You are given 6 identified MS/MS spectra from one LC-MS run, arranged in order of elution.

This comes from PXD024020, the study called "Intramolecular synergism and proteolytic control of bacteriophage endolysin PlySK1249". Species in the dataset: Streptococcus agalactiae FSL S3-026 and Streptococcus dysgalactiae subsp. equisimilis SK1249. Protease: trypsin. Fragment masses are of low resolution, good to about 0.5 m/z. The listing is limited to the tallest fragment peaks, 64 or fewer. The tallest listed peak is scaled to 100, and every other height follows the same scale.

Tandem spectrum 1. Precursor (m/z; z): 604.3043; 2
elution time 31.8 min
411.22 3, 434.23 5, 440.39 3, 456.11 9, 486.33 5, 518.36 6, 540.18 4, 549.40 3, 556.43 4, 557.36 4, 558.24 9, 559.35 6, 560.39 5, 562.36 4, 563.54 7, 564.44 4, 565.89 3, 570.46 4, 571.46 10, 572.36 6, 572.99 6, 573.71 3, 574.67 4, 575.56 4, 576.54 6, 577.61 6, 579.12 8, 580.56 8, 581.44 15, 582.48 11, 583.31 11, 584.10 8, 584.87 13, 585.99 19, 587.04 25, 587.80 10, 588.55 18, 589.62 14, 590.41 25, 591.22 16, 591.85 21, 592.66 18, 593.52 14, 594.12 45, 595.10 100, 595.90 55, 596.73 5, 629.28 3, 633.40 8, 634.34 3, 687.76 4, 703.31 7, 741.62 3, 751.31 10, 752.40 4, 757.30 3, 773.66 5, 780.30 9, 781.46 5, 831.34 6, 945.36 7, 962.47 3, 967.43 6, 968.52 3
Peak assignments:
  434.23 y4
  562.36 y5
  633.40 y6
  780.30 y7
  411.22 b4-NH3
  558.24 b5-NH3
  629.28 b6-NH3
  757.30 b7-NH3
  595.10 precursor-H2O++
  634.34 y6 M+1
  781.46 y7 M+1
Candidate: QAEVM(ox)AQSLSK (0.99)

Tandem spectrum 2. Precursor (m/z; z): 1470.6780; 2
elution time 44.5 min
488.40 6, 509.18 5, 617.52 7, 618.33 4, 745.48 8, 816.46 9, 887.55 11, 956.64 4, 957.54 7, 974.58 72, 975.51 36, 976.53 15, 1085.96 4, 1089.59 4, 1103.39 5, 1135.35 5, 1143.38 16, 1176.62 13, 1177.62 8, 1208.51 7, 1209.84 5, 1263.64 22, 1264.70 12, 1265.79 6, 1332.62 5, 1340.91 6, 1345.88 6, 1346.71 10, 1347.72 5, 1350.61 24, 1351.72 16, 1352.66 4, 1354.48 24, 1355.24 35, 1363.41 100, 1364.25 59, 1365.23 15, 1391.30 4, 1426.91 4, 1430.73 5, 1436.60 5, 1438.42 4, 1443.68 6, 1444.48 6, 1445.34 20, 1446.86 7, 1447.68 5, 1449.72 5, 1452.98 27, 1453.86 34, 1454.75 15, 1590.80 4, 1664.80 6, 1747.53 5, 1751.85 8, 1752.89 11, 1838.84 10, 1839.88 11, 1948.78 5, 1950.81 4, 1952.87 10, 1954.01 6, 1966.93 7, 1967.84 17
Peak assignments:
  488.40 y4
  745.48 y6
  816.46 y7
  887.55 y8
  974.58 y9
  1089.59 y10
  1176.62 y11
  1263.64 y12
  1350.61 y13
  1664.80 y16
  1751.85 y17
  1838.84 y18
  1952.87 y19
  1085.96 y21++
  1143.38 y22++
  1590.80 b15
  1966.93 b19
  956.64 y9-H2O
  957.54 y9-NH3
  1332.62 y13-H2O
  509.18 b5-H2O
  1948.78 b19-H2O
  1449.72 a14
  1363.41 y26++ or b13
  975.51 y9 M+1
  1177.62 y11 M+1
  1264.70 y12 M+1
  1351.72 y13 M+1
  1752.89 y17 M+1
  1839.88 y18 M+1
  1954.01 y19 M+1
Candidate: SQPTIENSMNSSSNLSSSDSAAKEEIAR (0.99)

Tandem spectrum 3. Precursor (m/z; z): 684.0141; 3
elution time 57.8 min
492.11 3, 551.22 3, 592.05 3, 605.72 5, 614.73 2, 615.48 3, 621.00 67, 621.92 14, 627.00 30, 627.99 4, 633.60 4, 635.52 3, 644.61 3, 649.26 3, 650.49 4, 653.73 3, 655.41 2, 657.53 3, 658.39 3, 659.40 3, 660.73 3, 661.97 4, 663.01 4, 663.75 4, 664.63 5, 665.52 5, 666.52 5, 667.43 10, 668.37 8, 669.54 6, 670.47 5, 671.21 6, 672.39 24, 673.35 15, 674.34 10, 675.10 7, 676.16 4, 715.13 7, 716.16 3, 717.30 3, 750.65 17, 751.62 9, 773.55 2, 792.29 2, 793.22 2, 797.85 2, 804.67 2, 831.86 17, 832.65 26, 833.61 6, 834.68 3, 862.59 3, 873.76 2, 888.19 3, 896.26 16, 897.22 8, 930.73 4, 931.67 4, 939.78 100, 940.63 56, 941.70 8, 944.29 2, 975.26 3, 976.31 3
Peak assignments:
  659.40 y6
  750.65 y14++
  831.86 y15++
  896.26 y16++
  939.78 y17++
  627.00 y17+++
  551.22 b5
Candidate: TASQYAYLAVEGHVLNADK (0.98)

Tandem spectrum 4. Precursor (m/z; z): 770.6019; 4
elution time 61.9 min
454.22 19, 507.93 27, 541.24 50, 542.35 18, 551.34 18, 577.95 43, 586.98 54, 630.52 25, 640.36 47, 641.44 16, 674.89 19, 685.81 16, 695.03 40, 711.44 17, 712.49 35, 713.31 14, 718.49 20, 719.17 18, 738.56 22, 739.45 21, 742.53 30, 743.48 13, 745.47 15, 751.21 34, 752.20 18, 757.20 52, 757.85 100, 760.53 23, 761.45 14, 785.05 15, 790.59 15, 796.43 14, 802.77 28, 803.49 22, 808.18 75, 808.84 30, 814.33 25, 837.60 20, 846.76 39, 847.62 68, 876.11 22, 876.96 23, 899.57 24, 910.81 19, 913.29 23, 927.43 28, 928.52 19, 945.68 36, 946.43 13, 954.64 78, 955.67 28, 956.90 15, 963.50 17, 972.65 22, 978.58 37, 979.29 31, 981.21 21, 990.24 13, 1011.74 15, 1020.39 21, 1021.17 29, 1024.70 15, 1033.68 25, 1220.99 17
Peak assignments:
  454.22 y4
  541.24 y5
  640.36 y6
  711.44 y7
  927.43 y9
  745.47 y14++
  802.77 y15++
  846.76 y16++
  910.81 y17++
  954.64 y18++
  990.24 y19++
  1033.68 y20++
  507.93 b9++
  551.34 b10++
  586.98 b11++
  630.52 b12++
  695.03 b13++
  738.56 b14++
  963.50 b18++
  1020.39 b19++
  542.35 y5 M+1
  641.44 y6 M+1
  928.52 y9 M+1
Candidate: KGAGFDYFQSASESDYATNLDTAVSSGYK (0.99)

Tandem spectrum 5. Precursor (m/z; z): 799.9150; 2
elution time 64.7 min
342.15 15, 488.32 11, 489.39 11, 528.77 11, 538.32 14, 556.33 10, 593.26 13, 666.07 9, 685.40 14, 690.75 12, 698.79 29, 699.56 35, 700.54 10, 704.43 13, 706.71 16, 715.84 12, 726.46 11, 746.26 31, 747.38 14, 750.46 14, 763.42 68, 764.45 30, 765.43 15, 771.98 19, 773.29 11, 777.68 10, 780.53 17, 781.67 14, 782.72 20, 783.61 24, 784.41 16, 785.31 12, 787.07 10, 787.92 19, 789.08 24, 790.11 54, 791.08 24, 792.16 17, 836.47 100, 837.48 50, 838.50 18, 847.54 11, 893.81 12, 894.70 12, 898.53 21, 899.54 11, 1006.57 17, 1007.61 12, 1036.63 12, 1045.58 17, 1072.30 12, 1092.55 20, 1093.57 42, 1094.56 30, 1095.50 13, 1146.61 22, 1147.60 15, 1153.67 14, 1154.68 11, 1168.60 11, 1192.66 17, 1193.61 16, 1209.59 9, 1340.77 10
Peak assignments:
  836.47 y8
  1006.57 y10
  1153.67 y11
  593.26 b5
  763.42 b7
  1209.59 b11
  1092.55 b10-H2O
  1093.57 b10-NH3
  1192.66 b11-NH3
  764.45 b7 M+1
  837.48 y8 M+1
  1007.61 y10 M+1
  1094.56 b10-NH3 M+1
  1154.68 y11 M+1
  1193.61 b11-NH3 M+1
Candidate: AFNIM(ox)GIPSYVVSGK (0.99)

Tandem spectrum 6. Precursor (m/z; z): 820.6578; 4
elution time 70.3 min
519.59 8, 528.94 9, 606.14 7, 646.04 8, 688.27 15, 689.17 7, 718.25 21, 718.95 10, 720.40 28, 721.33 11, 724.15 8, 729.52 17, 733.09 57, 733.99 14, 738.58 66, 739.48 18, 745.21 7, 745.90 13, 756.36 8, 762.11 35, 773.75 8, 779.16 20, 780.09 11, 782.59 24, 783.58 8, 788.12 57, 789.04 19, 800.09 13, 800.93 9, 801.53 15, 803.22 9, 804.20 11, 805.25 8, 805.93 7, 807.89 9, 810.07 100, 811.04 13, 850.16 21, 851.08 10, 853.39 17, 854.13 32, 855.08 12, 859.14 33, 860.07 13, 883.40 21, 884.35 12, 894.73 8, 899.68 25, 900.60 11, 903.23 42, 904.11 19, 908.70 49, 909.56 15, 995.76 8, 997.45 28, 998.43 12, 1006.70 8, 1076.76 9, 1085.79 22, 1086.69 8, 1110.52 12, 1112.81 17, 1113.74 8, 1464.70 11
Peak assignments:
  720.40 y6
  883.40 y7
  997.45 y8
  1110.52 y9
  1464.70 y13
  733.09 y13++
  782.59 y14++
  853.39 y16++
  903.23 y17++
  995.76 y19++
  1112.81 y21++
  528.94 b10++
  646.04 b12++
  738.58 b14++
  788.12 b15++
  859.14 b17++
  908.70 b18++
  1006.70 b20++
  1085.79 b22++
  850.16 b17-H2O++
  899.68 b18-H2O++
  1076.76 b22-H2O++
  721.33 y6 M+1
  884.35 y7 M+1
  998.43 y8 M+1
Candidate: FGNHLAESTVYANAVAAVPVSAINYSEDELK (0.90)